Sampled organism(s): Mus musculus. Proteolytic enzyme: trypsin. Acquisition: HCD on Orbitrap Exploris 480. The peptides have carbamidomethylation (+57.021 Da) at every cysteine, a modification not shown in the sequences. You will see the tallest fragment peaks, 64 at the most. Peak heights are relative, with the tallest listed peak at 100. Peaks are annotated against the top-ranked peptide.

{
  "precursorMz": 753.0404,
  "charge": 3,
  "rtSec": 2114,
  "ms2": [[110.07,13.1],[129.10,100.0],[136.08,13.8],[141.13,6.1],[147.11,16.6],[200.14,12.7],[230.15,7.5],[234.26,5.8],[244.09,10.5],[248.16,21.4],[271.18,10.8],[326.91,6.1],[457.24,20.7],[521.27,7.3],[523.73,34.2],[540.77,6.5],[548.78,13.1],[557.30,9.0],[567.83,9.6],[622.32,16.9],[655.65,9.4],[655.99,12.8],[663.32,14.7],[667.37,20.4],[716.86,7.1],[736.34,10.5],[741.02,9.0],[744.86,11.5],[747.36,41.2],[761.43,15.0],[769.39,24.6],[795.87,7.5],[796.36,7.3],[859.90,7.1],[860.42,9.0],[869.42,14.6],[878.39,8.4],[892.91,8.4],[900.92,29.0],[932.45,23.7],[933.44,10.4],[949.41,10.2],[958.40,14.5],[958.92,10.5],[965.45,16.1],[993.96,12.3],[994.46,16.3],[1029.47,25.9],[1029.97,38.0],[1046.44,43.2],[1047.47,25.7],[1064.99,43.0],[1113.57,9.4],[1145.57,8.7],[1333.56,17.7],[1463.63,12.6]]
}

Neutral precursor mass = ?
2256.099 Da, found by subtracting 1.00728 from the m/z and multiplying the difference by 3.

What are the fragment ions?
147.11 is y1 +K, 248.16 is y2 +T, 521.27 is y4 +CI, 622.32 is y5 +T, 769.39 is y6 +F, 932.45 is y7 +Y, 1047.47 is y8 +D, 1333.56 is y11 +GDN, 795.87 is y13^2+ +KE, 900.92 is y15^2+ +PI, 965.45 is y16^2+ +E, 993.96 is y17^2+ +G, 1029.47 is y18^2+ +A, 1064.99 is y19^2+ +A, 200.14 is b2 +KA, 271.18 is b3 +A, 457.24 is b5 +GE, 667.37 is b7 +PI, 548.78 is b11^2+, 663.32 is b13^2+ +ND, 744.86 is b14^2+ +Y, 129.10 is y1-18, 230.15 is y2-18, 736.34 is b14-17^2+, 859.90 is b16-18^2+, 747.36 is prec-17^3+, 136.08 is immonium Y, 994.46 is y17^2+ iso1, 1029.97 is y18^2+ iso1

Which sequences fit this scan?
KAAGEPIKEGDNDYFTCITK (strong)

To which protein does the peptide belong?
DnaJ homolog subfamily C member 2 (Dnajc2, P54103), residues 124 to 143.

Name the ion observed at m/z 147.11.
The ion y1 gives the peak at m/z 147.11; it corresponds to the last residue (K), charge 1+.